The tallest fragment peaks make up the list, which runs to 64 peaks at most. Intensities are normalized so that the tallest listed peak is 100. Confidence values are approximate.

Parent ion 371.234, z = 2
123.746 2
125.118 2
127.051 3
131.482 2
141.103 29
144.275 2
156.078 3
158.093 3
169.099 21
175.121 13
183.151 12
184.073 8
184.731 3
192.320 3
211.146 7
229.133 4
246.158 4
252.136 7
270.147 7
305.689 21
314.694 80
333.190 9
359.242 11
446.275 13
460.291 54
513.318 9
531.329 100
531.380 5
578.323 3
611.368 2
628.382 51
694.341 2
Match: LPATLAR (fair); LPATIAR (speculative)
The sequence fits with Ile and with Leu.
Neutral mass: 740.453 Da
Ion assignments for the leading candidate: int(PA-CO) 141.10 | y1-NH3 158.09 | int(PA) 169.10 | y1 175.12 | a2 183.15 | b2 211.15 | y2-NH3 229.13 | y2 246.16 | int(PAT-H2O) 252.14 | int(PAT) 270.15 | y6-H2O^2 305.69 | y6^2 314.69 | y3 359.24 | y4 460.29 | y5-H2O 513.32 | y5 531.33 | y6 628.38

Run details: Sample species: Trichoplusia ni. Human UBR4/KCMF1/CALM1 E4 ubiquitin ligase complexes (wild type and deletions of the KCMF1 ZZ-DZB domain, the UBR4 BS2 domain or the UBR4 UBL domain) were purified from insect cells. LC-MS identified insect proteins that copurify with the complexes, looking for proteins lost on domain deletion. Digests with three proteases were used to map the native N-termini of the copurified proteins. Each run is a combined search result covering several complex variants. Experimental condition: strain: High Five cells; material: purified recombinant human UBR4/KCMF1/CALM1 complex with copurified insect proteins; extract: HisTrap affinity and size-exclusion purification. Digestion was done with trypsin. The measurements used Orbitrap Exploris 480 as the mass spectrometer and HCD for fragmentation.